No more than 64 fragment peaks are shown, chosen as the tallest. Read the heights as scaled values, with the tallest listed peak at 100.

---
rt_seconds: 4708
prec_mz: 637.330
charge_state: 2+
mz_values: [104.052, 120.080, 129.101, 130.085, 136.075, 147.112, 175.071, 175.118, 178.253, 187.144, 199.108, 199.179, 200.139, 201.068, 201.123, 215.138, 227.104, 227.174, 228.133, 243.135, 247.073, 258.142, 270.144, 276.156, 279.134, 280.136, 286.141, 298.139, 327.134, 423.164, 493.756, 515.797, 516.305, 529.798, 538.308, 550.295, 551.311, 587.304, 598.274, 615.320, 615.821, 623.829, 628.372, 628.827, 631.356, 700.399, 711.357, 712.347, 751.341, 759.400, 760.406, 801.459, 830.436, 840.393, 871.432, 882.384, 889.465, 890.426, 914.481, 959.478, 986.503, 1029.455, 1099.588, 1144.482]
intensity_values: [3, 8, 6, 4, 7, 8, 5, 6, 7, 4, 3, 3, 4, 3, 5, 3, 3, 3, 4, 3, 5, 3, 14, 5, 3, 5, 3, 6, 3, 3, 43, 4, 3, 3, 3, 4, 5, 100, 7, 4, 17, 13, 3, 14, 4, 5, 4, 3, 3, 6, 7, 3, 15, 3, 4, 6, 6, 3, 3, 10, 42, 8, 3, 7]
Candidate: SSLPEEELIEK (0.99)
Modified residues: none
Chemical formula: C55H92N12O22
Calculated monoisotopic mass: 1272.6449 Da
Backbone bonds with an ion: 6 of 10
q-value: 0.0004
Order not shown by the fragments: P4-E5, E7-I9
Fragment assignments: y1-H2O (129.101) | y1-NH3 (130.085) | y1 (147.112) | b2 (175.071) | y2-H2O (258.142) | b3-H2O (270.144) | y2 (276.156) | y8++ (493.756) | y9++ (550.295) | internal-PEEEL (598.274) | y5 (631.356) | internal-PEEELI (711.357) | y6 (760.406) | y7-H2O (871.432) | y8 (986.503) | y9 (1099.588)

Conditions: Digestion protease: trypsin. Method used for fragmentation: HCD.